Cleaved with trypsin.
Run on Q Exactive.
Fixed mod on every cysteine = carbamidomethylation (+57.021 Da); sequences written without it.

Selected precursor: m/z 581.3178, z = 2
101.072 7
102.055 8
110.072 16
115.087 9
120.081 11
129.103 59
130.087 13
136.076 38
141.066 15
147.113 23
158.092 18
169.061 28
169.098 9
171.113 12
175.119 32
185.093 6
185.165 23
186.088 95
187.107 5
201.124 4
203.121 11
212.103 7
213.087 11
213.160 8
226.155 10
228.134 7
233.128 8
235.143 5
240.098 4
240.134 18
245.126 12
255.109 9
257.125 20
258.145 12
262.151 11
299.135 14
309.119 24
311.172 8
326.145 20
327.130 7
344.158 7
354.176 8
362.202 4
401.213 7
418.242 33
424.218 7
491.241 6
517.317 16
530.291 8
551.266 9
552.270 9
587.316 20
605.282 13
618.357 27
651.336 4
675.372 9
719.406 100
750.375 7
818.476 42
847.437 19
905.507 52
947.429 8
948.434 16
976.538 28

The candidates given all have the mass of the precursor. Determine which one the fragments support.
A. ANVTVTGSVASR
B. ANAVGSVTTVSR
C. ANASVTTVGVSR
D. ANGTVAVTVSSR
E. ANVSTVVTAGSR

C, namely ANASVTTVGVSR.

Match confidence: 0.99
Ion assignments:
  719.41 y(7)
  186.09 b(2)
  905.51 y(9)
  818.48 y(8)
  418.24 y(4)
  175.12 y(1)
  976.54 y(10)
  169.06 b(2)-NH3
  618.36 y(6)
  257.13 b(3)
  326.15 b(4)-H2O
  240.13 internal-ASV-H2O
  158.09 a(2)
  517.32 y(5)
  245.13 y(2)-NH3
  258.15 internal-ASV
  262.15 y(2)
  169.10 internal-SV-H2O
  327.13 b(4)-NH3
  401.21 y(4)-NH3
  344.16 b(4)
  187.11 internal-SV
  201.12 internal-VT
  240.10 b(3)-NH3